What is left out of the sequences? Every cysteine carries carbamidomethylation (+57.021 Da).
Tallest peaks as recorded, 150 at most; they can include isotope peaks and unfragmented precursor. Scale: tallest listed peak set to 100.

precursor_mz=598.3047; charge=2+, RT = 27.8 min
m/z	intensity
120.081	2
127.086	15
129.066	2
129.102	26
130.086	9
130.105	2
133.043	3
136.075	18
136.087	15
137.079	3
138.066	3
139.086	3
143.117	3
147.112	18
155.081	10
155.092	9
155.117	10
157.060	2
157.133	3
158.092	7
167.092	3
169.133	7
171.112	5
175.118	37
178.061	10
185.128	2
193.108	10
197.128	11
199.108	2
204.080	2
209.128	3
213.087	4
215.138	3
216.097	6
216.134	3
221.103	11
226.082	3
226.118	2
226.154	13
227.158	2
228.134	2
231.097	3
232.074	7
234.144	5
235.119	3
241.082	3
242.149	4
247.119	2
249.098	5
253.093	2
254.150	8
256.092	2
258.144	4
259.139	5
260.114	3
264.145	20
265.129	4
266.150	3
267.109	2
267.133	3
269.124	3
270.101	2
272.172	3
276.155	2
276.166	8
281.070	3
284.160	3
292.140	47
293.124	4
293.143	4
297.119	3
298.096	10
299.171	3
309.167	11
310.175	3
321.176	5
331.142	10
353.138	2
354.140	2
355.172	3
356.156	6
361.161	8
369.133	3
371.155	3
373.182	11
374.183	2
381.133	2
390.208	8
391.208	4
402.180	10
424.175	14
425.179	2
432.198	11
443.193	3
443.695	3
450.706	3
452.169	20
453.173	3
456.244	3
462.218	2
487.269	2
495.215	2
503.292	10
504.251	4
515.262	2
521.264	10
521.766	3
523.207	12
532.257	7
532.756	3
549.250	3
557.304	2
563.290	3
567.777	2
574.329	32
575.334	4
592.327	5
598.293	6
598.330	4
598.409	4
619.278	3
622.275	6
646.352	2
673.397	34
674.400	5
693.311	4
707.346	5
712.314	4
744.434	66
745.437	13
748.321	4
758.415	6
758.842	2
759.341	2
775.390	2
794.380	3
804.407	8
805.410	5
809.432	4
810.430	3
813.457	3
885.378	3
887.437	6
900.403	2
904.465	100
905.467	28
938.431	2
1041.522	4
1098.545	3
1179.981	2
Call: (+26.02)-AGHCAVAINTR
Conf.: highly likely
Could also be: none found
Mods: an acetaldehyde adduct on the N-terminus; Precursor error: +1.7 ppm; Bond coverage: 10 of 10; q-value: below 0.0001; Taxon: Homo sapiens; Observed mass: 1194.595 Da
Fragment matches:
m/z 127.086: a2
m/z 133.043: imm. C(cam)
m/z 143.117: internal AV-CO
m/z 155.081: b2
m/z 157.133: internal AI-CO
m/z 158.092: y1-NH3
m/z 171.112: internal AV
m/z 175.118: y1
m/z 185.128: internal AI
m/z 204.080: internal CA-CO
m/z 216.097: internal NT
m/z 228.134: internal IN
m/z 232.074: internal CA
m/z 242.149: internal AVA
m/z 259.139: y2-NH3
m/z 264.145: a3
m/z 270.101: internal HC-CO
m/z 276.166: y2
m/z 292.140: b3
m/z 293.143: b3 isotope
m/z 298.096: internal HC
m/z 299.171: internal AIN
m/z 331.142: internal CAV
m/z 369.133: internal HCA
m/z 373.182: y3-NH3
m/z 374.183: y3-NH3 isotope
m/z 390.208: y3
m/z 391.208: y3 isotope
m/z 402.180: internal CAVA
m/z 424.175: a4
m/z 425.179: a4 isotope
m/z 452.169: b4
m/z 453.173: b4 isotope
m/z 495.215: a5
m/z 503.292: y4
m/z 521.264: y9++
m/z 521.766: y9++ isotope
m/z 523.207: b5
m/z 557.304: y5-NH3
m/z 574.329: y5
m/z 575.334: y5 isotope
m/z 622.275: b6
m/z 673.397: y6
m/z 674.400: y6 isotope
m/z 693.311: b7
m/z 744.434: y7
m/z 745.437: y7 isotope
m/z 887.437: y8-NH3
m/z 904.465: y8
m/z 905.467: y8 isotope
m/z 1041.522: y9
m/z 1098.545: y10

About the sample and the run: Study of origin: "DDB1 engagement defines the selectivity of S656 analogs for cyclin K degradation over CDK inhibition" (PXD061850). Sample source (organism): Homo sapiens. Sample conditions: strain: OCI-AML5; material: cells. Protein cleavage by trypsin. The peptide ions were fragmented by HCD; the mass spectrometer was Q Exactive HF.